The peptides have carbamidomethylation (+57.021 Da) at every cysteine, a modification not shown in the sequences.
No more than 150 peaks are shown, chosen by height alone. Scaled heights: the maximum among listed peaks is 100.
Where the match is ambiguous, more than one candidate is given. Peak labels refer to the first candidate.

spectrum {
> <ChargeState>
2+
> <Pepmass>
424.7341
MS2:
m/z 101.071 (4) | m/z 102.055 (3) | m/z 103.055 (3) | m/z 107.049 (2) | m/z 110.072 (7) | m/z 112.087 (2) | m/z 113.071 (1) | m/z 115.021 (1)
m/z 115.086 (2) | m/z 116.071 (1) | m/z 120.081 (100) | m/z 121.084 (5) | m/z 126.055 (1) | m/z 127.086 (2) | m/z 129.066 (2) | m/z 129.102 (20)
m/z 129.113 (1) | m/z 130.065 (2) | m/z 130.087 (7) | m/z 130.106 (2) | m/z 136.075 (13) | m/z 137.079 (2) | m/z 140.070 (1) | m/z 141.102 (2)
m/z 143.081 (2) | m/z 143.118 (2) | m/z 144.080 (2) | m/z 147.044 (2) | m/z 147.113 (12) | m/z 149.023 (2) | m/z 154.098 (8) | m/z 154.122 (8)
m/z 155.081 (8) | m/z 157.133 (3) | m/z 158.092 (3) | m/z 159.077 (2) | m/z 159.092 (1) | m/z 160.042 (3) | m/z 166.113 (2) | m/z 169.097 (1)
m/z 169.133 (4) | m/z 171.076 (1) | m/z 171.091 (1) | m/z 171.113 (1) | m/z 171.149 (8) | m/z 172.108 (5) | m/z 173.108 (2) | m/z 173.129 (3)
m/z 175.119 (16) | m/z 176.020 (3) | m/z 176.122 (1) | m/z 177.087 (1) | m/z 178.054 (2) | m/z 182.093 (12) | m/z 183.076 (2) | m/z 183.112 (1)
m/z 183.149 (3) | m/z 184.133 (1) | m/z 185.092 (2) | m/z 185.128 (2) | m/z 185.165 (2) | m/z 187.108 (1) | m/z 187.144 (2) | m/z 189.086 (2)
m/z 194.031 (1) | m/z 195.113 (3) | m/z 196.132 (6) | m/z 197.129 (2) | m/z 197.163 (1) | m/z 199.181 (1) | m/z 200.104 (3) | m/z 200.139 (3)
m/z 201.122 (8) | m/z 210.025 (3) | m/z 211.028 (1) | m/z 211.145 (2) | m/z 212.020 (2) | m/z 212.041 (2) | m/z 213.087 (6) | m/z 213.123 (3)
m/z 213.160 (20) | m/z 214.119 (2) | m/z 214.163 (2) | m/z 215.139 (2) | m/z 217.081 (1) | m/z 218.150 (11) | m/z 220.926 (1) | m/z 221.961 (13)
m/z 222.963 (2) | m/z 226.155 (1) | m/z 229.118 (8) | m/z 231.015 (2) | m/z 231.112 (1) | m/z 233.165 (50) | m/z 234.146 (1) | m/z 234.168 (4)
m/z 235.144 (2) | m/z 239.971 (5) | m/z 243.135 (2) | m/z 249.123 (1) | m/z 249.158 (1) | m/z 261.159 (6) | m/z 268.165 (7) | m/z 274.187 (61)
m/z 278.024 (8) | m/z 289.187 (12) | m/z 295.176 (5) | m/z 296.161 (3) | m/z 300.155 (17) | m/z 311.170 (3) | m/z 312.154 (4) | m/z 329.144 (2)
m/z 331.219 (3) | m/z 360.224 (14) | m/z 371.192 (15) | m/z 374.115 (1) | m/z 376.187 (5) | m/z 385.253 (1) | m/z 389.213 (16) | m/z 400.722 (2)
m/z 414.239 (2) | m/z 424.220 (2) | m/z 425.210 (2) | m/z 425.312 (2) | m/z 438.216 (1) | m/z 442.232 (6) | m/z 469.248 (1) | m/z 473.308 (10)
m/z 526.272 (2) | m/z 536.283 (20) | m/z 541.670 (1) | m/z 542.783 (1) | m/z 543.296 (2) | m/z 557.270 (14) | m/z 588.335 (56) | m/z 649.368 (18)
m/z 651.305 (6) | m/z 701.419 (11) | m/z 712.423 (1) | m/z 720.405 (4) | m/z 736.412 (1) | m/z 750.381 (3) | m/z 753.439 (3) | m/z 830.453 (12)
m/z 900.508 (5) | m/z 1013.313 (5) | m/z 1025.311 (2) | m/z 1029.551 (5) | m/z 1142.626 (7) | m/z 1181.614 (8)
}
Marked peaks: y1 (175.119), y2 (274.187), y3 (389.213), y4 (536.283), y5 (649.368), y6 (720.405), b2 (200.104), y1-NH3 (158.092), b2-H2O (182.093), b2-NH3 (183.076), b3-H2O (295.176), b3-NH3 (296.161), b5-H2O (557.270), a1 (101.071), a2 (172.108), internal-LFD (376.187), imm. R-NH3 (112.087), imm. F (120.081), imm. R (129.113), imm. F M+1 (121.084), y1 M+1 (176.122)
Candidates:
#1 QALFDVR [99%]
Formula: C38H61N11O11
Calculated mass: 847.4552 Da
Precursor mass error: -1.8 ppm
Matched intensity: 33%
Bonds covered: 6 of 6
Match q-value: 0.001

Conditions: Peptides were produced with trypsin as the protease. Fragment peaks have been charge-reduced to 1+ wherever their charge could be determined.